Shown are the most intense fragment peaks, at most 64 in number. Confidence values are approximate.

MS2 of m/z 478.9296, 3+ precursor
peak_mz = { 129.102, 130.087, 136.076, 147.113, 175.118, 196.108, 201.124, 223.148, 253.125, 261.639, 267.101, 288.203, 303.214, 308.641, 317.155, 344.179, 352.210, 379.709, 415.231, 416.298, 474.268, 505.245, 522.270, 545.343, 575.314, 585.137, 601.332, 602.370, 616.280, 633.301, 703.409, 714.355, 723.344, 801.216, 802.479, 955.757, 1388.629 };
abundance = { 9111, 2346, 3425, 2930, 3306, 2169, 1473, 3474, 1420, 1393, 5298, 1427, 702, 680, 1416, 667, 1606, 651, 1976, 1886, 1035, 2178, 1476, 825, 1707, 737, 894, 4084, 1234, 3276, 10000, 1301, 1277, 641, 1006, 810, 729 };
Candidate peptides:
1) KM[Oxidation]TQQVTGELRK (confidence 0.99)
PTMs: oxidation on M2; Formula: C59H107N19O20S; Theoretical neutral mass: 1433.7660 Da; Error: +0.6 ppm; Bonds covered: 7 of 11; Protein: Bifunctional 3'-5' exonuclease/ATP-dependent helicase WRN (WRN, Q14191); Position in protein: 775-786; Measured neutral mass: 1433.767 Da; Order not fixed by the main ion series: K1-Q4, T7-G8
Marked peaks: 147.11 [y1]; 303.21 [y2]; 416.30 [y3]; 545.34 [y4]; 703.41 [y6]; 352.21 [y6++]; 802.48 [y7]; 505.25 [b4]; 253.13 [b4++]; 633.30 [b5]; 317.16 [b5++]; 129.10 [y1-H2O]; 130.09 [y1-NH3]; 616.28 [b5-NH3]; 308.64 [b5-NH3++]; 714.36 [b6-H2O]; 201.12 [internal-VT]

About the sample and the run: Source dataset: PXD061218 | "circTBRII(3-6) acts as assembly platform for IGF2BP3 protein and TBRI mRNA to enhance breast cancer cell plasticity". The sample was sourced from Homo sapiens. Conditions of this sample: strain: MDA-MB-231; material: cell lysate; extract: RNA pull-down with biotinylated antisense probe, on-bead tryptic digest. The peptides result from digestion with trypsin. Precursors were fragmented using HCD; instrument: Orbitrap Exploris 480.